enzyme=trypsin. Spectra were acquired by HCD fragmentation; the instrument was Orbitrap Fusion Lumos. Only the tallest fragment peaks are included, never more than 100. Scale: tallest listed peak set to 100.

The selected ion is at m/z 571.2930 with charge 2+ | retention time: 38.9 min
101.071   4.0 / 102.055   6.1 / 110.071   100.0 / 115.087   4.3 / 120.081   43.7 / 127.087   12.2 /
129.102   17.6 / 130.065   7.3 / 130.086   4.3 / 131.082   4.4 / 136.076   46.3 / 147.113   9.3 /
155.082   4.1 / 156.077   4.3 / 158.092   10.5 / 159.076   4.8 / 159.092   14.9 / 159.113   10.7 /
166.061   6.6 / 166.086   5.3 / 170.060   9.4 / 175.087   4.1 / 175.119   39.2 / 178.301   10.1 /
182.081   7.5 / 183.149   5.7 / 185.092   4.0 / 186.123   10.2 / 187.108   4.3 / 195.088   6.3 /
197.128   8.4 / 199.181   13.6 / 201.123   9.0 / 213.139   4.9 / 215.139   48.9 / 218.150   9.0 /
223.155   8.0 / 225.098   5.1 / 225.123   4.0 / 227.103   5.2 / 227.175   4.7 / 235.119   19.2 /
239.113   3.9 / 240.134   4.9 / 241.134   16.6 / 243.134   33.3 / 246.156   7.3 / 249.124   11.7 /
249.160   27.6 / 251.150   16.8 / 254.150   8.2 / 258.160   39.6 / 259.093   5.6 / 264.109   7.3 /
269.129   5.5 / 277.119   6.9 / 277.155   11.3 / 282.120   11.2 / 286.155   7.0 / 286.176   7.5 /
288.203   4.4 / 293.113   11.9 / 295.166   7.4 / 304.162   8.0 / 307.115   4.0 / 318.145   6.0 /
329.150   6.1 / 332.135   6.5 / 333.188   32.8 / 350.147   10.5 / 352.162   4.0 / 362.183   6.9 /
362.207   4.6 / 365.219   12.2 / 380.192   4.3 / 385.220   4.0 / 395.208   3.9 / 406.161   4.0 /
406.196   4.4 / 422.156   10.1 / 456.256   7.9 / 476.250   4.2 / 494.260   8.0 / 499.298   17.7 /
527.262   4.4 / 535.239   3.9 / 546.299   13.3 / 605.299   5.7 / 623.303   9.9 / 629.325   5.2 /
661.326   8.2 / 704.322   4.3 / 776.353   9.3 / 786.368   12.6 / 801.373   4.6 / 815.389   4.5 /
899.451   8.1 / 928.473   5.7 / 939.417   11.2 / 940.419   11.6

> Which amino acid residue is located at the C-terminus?
Lysine [K].

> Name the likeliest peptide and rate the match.
LELYEEFAK
Posterior probability: 0.99

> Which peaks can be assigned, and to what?
immonium E 102.055; immonium F 120.081; y1-H2O 129.102; y1-NH3 130.086; immonium Y 136.076; y1 147.113; y2-NH3 201.123; a2 215.139; y2 218.150; b2-H2O 225.123; b2 243.134; y3 365.219; int. EEF 406.161; int. ELY 406.196; int. YEE 422.156; y4-H2O 476.250; y4 494.260; int. ELYE 535.239; y5-H2O 605.299; y5 623.303; y6 786.368; y7 899.451
Likely interfering peptide: DPHLEQLSHTFNPLSGHYDDGGVSAR/5 at m/z 570.67, with y1 175.119; y2 246.156; y3 333.188; b3 350.147; y6 546.299; y7 661.326; y8 776.353; y9 939.417